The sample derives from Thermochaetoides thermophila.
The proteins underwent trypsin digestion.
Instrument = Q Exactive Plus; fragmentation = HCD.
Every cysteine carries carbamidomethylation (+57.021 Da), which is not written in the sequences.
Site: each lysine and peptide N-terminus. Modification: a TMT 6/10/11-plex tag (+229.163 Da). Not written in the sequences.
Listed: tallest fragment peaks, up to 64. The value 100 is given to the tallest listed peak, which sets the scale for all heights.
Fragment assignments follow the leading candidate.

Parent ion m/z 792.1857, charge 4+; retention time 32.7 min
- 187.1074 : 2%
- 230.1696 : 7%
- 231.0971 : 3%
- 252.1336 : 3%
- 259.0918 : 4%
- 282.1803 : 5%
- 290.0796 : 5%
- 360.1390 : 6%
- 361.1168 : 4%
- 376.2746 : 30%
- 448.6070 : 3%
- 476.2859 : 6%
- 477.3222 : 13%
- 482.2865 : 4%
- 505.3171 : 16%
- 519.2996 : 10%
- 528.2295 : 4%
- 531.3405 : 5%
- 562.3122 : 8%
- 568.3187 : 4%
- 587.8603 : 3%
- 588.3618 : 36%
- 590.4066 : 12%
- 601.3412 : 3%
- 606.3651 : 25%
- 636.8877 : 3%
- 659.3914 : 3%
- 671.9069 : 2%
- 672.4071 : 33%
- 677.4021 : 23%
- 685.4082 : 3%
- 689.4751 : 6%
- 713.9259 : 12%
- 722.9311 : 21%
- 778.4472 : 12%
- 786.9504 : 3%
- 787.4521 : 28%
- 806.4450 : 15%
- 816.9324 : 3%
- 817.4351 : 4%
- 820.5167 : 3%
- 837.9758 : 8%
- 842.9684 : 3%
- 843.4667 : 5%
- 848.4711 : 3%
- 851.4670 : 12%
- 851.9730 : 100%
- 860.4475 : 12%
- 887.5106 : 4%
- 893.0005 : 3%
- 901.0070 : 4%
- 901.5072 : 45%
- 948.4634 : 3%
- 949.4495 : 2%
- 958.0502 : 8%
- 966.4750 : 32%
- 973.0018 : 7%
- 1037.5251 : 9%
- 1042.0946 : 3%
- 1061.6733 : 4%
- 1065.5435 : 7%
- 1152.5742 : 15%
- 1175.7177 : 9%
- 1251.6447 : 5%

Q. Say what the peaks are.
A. 187.11 = int VS; 230.17 = cleaved tag; 231.10 = int TE; 259.09 = int EE; 290.08 = int CE; 360.14 = int TEE; 361.12 = int CEA; 376.27 = y1; 505.32 = y2; 528.23 = int PATEE; 531.34 = b5^2; 588.36 = b6^2; 606.37 = y3; 636.89 = b7^2; 659.39 = y4-H2O; 672.41 = b8^2; 677.40 = y4; 713.93 = b9-H2O^2; 722.93 = b9^2; 778.45 = b10-H2O^2; 787.45 = b10^2; 806.45 = y5; 842.97 = b11-H2O^2; 843.47 = b11-NH3^2; 851.97 = b11^2; 893.00 = b12-NH3^2; 901.51 = b12^2; 948.46 = y6-H2O; 949.45 = y6-NH3; 958.05 = b13^2; 966.48 = y6; 1042.09 = b15-H2O^2; 1061.67 = b5; 1065.54 = y7; 1152.57 = y8; 1175.72 = b6; 1251.64 = y9

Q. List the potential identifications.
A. {"KFEVVNPATEEVIVSVCEATEK": "99%"}

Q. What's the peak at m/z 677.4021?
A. The m/z 677.4021 peak is y4, meaning the last 4 residues (ATEK), charge 1+.

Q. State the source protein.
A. aldehyde dehydrogenase (NAD(+)) (CTHT_0006570, G0RYG1, Chaetomium thermophilum), residues 129 to 150.

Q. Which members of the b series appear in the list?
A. b5, b6, b7, b8, b9, b10, b11, b12 and b13.

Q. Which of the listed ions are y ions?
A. y1, y2, y3, y4, y5, y6, y7, y8 and y9.